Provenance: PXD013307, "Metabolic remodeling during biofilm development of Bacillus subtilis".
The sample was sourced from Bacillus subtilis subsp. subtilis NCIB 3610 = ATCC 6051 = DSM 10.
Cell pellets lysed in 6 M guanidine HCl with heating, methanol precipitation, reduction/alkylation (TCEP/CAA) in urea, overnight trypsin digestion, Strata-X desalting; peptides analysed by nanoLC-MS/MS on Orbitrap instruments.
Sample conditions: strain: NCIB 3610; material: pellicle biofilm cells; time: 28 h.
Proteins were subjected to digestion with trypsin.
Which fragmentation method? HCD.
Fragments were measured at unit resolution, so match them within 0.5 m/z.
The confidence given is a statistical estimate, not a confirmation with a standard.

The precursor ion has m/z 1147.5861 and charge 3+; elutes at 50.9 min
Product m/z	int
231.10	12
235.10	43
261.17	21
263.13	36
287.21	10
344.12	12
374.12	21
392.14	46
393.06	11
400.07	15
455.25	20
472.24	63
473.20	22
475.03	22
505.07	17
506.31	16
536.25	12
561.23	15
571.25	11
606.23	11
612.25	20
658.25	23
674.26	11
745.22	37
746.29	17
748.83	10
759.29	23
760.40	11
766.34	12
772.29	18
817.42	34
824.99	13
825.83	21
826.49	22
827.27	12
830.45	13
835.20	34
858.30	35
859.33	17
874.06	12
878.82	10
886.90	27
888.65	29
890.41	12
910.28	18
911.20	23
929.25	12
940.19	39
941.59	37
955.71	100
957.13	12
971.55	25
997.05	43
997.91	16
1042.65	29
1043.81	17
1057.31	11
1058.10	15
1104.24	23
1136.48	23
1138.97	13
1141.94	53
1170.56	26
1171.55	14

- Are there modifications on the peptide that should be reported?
  No reportable modification.

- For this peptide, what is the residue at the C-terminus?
  Arginine (R).

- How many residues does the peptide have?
  30 residues in total.

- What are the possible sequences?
  MMELTGKHELYDNPLHPYTQALLSSVPVTR (prob. 99%)

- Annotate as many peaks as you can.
  - a2, 235.10
- b2, 263.13
- b3-H2O, 374.12
- b3, 392.14
- b3 iso1, 393.06
- y4-NH3, 455.25
- y4, 472.24
- y4 iso1, 473.20
- b4, 505.07
- y5, 571.25
- b5, 606.23
- y6, 658.25
- y7, 745.22
- y7 iso1, 746.29
- b14^2, 830.45
- y15^2, 835.20
- y8, 858.30
- y8 iso1, 859.33
- b15^2, 886.90
- y17^2, 940.19
- b16^2, 955.71
- y9, 971.55
- y18^2, 997.05
- y10, 1042.65
- y10 iso1, 1043.81
- b9, 1057.31
- b19^2 or y20^2, 1136.48
- precursor-H2O^3, 1141.94
- y11 or b10, 1170.56

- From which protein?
  Oligopeptide transport ATP-binding protein AppF (appF, P42065), residues 239 to 268.

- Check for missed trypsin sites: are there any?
  The enzyme failed to cut after K7, giving a count of 1.

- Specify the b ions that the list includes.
  b2, b3, b4, b5, b9, b14, b15 and b16.